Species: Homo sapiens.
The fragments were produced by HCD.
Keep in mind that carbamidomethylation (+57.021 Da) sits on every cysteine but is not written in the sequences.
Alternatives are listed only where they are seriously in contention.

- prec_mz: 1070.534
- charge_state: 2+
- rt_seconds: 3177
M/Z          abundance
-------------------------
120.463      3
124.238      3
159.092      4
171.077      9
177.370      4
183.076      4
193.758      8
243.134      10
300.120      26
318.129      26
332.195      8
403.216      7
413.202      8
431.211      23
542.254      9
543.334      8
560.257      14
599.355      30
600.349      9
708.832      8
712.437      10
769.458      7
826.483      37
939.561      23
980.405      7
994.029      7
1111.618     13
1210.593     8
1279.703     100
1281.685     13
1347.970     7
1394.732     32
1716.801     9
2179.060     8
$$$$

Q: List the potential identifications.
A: STELEWDPAGDIGGLGPLGQK [near certain]

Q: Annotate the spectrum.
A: imm W = 159.092, b2-H2O = 171.077, int(EL) = 243.134, b3-H2O = 300.120, b3 = 318.129, y3 = 332.195, b4-H2O = 413.202, b4 = 431.211, b5-H2O = 542.254, b5 = 560.257, y6 = 599.355, y7 = 712.437, y8 = 769.458, y9 = 826.483, y10 = 939.561, y12 = 1111.618, y14 = 1279.703, y15 = 1394.732

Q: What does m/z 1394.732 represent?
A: m/z 1394.732, ion y15, the last 15 residues (DPAGDIGGLGPLGQK), charge 1+.

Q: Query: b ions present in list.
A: b3, b4 and b5.